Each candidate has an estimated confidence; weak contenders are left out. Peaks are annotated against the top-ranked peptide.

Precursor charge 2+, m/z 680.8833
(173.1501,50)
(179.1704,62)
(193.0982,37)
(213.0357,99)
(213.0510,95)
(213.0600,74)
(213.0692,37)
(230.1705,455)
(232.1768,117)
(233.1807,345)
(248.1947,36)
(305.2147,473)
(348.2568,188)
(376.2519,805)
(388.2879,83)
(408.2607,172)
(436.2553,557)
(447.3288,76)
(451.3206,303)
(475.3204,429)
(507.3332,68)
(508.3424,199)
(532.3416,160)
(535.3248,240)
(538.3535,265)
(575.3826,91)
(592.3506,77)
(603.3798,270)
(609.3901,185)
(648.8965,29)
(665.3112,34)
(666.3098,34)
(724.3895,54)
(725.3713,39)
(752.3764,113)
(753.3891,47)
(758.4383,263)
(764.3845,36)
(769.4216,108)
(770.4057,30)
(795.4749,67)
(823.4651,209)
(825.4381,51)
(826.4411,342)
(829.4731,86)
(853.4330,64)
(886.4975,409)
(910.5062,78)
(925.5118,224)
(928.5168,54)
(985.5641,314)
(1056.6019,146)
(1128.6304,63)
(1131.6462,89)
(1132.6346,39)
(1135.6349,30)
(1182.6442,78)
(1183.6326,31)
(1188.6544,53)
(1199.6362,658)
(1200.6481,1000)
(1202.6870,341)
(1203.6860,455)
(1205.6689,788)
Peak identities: 451.3206 = y1 | 508.3424 = y2 | 609.3901 = y3 | 769.4216 = y4 | 826.4411 = y5 | 925.5118 = y6 | 436.2553 = b1 | 535.3248 = b2 | 592.3506 = b3 | 752.3764 = b4 | 853.4330 = b5 | 408.2607 = a1 | 507.3332 = a2 | 305.2147 = tag ion
Top candidate: [TMTpro]-MVGC[Carbamidomethyl]TGK[TMTpro] (confidence 99%)
Mods: a TMTpro tag on the N-terminus, carbamidomethylation on C4 and a TMTpro tag on K7
Precursor error: +1.5 ppm
Share of listed intensity explained: 25%
Bonds covered: 6 of 6
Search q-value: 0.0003
Protein: Protein-L-isoaspartate(D-aspartate) O-methyltransferase (PCMT1, P22061)
Protein positions: 99-105
Taxon: Homo sapiens

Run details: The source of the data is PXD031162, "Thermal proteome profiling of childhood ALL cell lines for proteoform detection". The sample was sourced from Homo sapiens. Sample conditions: material: cells; health: childhood B cell precursor acute lymphoblastic leukemia; extract: soluble protein after heat treatment; fraction: 57. Proteolysis: trypsin. Data were collected with HCD fragmentation on Q Exactive HF.